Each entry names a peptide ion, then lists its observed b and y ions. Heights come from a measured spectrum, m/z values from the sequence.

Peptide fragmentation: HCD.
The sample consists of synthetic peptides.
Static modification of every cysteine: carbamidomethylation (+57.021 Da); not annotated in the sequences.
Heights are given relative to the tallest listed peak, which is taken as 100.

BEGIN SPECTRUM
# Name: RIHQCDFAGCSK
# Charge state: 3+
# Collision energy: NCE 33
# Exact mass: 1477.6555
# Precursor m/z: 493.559
# ProductMz	Relative	ion
147.113	12	y1
204.129	13	b3^2
234.145	21	y2
268.159	30	b4^2
270.192	15	b2
348.174	14	b5^2
394.175	12	y3
405.687	100	b6^2
407.251	88	b3
451.197	49	y4
472.684	1	y8^2
479.222	21	b7^2
514.740	13	b8^2
522.234	55	y5
535.310	21	b4
536.713	2	y9^2
543.251	10	b9^2
605.242	4	y10^2
623.266	1	b10^2
669.302	35	y6
695.341	2	b5
784.329	25	y7
810.368	17	b6
944.360	15	y8
957.436	3	b7
1028.473	1	b8
1072.419	2	y9
1085.495	4	b9
END SPECTRUM

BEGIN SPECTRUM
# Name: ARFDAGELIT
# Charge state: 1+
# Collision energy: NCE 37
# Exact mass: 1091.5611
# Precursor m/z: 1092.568
# ProductMz	Relative	ion
228.146	25	b2
375.214	6	b3
490.241	100	b4
561.278	8	b5
618.299	7	b6
747.342	56	b7
860.426	20	b8
973.510	15	b9
END SPECTRUM

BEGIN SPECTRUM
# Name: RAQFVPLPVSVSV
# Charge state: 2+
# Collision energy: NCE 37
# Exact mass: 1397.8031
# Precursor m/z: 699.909
# ProductMz	Relative	ion
118.086	5	y1
205.118	33	y2
304.187	2	y3
350.200	13	b6^2
356.204	3	b3
406.742	5	b7^2
455.269	5	b8^2
503.272	8	b4
587.340	7	y6
602.341	34	b5
700.424	8	y7
797.477	2	y8
812.478	100	b7
1008.599	8	b9
1095.631	13	b10
1194.699	3	b11
END SPECTRUM

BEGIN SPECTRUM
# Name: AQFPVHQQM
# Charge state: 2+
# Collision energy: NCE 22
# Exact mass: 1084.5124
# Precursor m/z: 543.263
# ProductMz	Relative	ion
150.058	6	y1
200.103	85	b2
347.171	26	b3
443.716	21	y7^2
444.224	9	b4
468.738	9	b8^2
507.745	6	y8^2
739.356	100	y6
808.410	6	b7
886.424	94	y7
END SPECTRUM

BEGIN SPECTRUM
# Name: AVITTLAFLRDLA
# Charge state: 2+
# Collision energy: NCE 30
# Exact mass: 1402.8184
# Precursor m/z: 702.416
# ProductMz	Relative	ion
171.113	37	b2
203.139	3	y2
284.197	22	b3
385.245	14	b4
474.267	21	y4
486.292	7	b5
587.351	23	y5
599.376	6	b6
617.364	2	y11^2
670.413	4	b7
734.420	49	y6
805.457	100	y7
918.541	59	y8
1019.588	40	y9
1086.667	4	b10
1120.636	54	y10
1201.694	15	b11
1233.720	16	y11
END SPECTRUM

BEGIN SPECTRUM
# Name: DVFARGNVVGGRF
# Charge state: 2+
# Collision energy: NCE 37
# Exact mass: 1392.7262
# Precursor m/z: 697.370
# ProductMz	Relative	ion
166.086	12	y1
215.103	37	b2
322.187	3	y2
362.171	25	b3
379.209	4	y3
380.690	2	b7^2
430.225	2	b8^2
433.208	4	b4
436.230	21	y4
481.270	5	y9^2
508.270	5	b10^2
516.789	13	y10^2
535.299	19	y5
589.309	12	b5
590.323	10	y11^2
614.831	21	b12^2
634.367	9	y6
639.857	100	y12^2
646.331	2	b6
748.410	7	y7
760.374	15	b7
805.432	42	y8
859.442	23	b8
958.510	17	b9
1015.532	39	b10
1072.553	8	b11
END SPECTRUM